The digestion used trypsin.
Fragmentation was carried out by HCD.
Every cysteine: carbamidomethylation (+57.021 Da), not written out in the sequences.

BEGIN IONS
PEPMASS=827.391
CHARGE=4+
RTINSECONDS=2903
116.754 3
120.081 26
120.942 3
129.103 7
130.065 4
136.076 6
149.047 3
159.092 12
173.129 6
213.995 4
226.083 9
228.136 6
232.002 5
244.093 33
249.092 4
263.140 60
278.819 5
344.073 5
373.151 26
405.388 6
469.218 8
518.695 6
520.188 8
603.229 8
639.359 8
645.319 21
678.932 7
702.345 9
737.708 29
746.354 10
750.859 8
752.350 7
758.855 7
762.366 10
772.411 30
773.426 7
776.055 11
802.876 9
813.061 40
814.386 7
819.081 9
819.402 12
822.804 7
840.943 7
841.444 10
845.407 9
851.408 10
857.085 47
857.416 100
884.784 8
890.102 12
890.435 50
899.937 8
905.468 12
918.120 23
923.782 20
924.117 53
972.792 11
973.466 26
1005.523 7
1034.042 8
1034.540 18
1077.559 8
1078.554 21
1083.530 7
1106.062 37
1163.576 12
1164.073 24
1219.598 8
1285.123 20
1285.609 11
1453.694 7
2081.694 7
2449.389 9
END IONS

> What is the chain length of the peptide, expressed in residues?
29 residues.

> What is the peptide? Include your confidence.
ENFM(ox)TVDQDGSGTVEHHELRQAIGLMGYR (99%)

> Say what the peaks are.
639.36 y11²⁺
772.41 y13²⁺
840.94 y14²⁺
905.47 y15²⁺
1005.52 y17²⁺
1034.04 y18²⁺
1077.56 y19²⁺
1106.06 y20²⁺
737.71 y20³⁺
1163.58 y21²⁺
776.06 y21³⁺
1285.12 y23²⁺
857.09 y23³⁺
890.10 y24³⁺
923.78 y25³⁺
972.79 y26³⁺
244.09 b2
226.08 b2-H2O
373.15 b3-H2O
520.19 b4-H2O
120.08 Imm-F
136.08 Imm-Y
841.44 y14²⁺ M+1
857.42 y23³⁺ M+1
924.12 y25³⁺ M+1
1034.54 y18²⁺ M+1
1164.07 y21²⁺ M+1

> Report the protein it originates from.
Grancalcin (GCA, P28676), residues 126 to 154.